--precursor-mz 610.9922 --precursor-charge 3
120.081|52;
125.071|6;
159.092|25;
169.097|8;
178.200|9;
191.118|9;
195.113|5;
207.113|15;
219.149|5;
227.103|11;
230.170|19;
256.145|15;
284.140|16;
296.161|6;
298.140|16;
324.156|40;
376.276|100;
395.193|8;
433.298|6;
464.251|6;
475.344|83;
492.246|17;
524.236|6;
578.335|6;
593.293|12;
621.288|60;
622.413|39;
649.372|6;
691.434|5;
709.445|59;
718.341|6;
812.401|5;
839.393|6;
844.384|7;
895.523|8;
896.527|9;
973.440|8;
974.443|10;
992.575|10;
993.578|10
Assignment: FAPPEPAEPWSFVK(tmt)
Confidence in the match: strong
Formula: C87[13C]4H128N17[15N]O22; Matched intensity: 85%
Labelled peaks:
* 120.08 = immonium F
* 159.09 = immonium W
* 169.10 = int. AP
* 191.12 = a2
* 195.11 = int. PP
* 227.10 = int. PE
* 230.17 = tag ion
* 256.15 = int. PW-CO
* 284.14 = int. PW
* 298.14 = int. EPA
* 324.16 = int. PPE
* 376.28 = y1
* 395.19 = int. APPE
* 475.34 = y2
* 492.25 = int. PPEPA
* 524.24 = int. PEPAE
* 621.29 = int. PPEPAE
* 622.41 = y3
* 691.43 = y4-H2O
* 709.45 = y4
* 839.39 = b8
* 895.52 = y5
* 896.53 = y5+i
* 992.58 = y6
* 993.58 = y6+i

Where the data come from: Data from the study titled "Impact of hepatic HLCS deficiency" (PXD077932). The sample was taken from Mus musculus. The sample: run type: fraction series; material: liver; genotype: Hlcs floxed; time: 24 h fasted; tmt mix: eGFP-injected control and iCre-injected Hlcs liver knockout; fraction: 2. Cleaved with trypsin. MS/MS on Orbitrap Fusion Lumos, fragmentation by HCD.